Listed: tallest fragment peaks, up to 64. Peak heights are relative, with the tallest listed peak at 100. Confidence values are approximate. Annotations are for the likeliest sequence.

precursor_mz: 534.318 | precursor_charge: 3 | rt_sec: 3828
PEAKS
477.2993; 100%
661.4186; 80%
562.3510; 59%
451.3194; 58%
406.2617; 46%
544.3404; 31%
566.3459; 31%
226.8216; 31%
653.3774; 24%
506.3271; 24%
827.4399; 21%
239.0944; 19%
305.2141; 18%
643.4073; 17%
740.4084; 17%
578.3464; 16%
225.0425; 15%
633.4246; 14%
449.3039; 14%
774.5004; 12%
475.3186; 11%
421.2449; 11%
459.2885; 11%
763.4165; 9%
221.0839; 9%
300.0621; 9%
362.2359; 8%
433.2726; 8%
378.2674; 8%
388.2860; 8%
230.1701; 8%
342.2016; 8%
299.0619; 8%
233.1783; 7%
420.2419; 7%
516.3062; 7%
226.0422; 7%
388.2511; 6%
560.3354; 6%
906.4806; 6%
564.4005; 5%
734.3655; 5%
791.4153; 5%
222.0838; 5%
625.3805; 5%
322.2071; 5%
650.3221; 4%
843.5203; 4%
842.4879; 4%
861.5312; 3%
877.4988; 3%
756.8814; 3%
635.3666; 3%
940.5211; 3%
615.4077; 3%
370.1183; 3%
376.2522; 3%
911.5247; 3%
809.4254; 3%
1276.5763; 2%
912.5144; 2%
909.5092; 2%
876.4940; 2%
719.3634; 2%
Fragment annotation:
b4 661.4186
b3 562.3510
y1 451.3194
b3-18 544.3404
y2 566.3459
y3 653.3774
y5 827.4399
cleaved tag 305.2141
b4-18 643.4073
y4 740.4084
a4 633.4246
b5 774.5004
b2 475.3186
b1 362.2359
b6-18 843.5203
b6 861.5312
y3-18 635.3666
y6 940.5211
y5-18 809.4254
Best hit: (tmtpro)-GLSVLSSSDK(tmtpro) [very strong]
Monoisotopic mass: 1599.9329 Da
Bonds covered: 9 of 9
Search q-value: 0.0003
Protein: Mevalonate kinase (Bd1628, Q6MMK0)
Protein's organism: Bdellovibrio bacteriovorus
Order not shown by the fragments: none

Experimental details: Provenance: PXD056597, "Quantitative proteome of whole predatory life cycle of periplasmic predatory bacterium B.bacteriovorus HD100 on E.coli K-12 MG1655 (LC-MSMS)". Source organism: Bdellovibrio bacteriovorus HD100. Sample conditions: strain: HD100 and K-12 MG1655; material: cell pellet; genotype: wild type; medium: Ca/HEPES buffer. Proteins were cut into peptides with trypsin. Spectra were acquired on Orbitrap Fusion Lumos.